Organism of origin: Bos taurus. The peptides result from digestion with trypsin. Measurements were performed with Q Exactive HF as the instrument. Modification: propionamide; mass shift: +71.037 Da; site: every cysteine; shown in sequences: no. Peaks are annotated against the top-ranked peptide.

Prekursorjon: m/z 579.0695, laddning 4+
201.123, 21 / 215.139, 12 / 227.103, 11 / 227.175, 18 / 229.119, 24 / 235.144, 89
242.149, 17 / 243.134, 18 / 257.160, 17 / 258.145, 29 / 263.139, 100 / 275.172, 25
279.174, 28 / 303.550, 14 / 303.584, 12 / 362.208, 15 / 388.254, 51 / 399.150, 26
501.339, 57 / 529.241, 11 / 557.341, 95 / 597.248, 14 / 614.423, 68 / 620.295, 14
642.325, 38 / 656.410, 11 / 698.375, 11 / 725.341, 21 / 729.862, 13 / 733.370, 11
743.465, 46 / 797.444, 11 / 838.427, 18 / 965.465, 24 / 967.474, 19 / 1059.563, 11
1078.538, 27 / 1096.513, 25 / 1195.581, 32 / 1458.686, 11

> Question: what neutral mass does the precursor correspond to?
Neutral mass = 4 × (m/z − 1.00728) = 2312.249 Da.

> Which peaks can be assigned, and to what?
275.172 y2 +QK, 388.254 y3 +L, 501.339 y4 +L, 614.423 y5 +I, 743.465 y6 +E, 263.139 b2 +VY, 362.208 b3 +V, 620.295 b5 +EE, 733.370 b6 +L, 1059.563 b9 +KPT, 257.160 y2-H2O, 258.145 y2-NH3, 235.144 a2, 201.123 internal-VE-CO, 215.139 internal-EL-CO, 227.103 internal-PE, 227.175 internal-IL, 229.119 internal-VE, 242.149 internal-LQ, 243.134 internal-EL, 399.150 internal-PEGD, 597.248 internal-PTPEGD

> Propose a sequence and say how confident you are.
  VYVEELKPTPEGDLEILLQK, 99%
Likely co-fragmented peptide: DYLHLPPEIVPATLR/3 at m/z 578.66, with 529.241 b4, 557.341 y5, 642.325 b5, 656.410 y6, 965.465 b8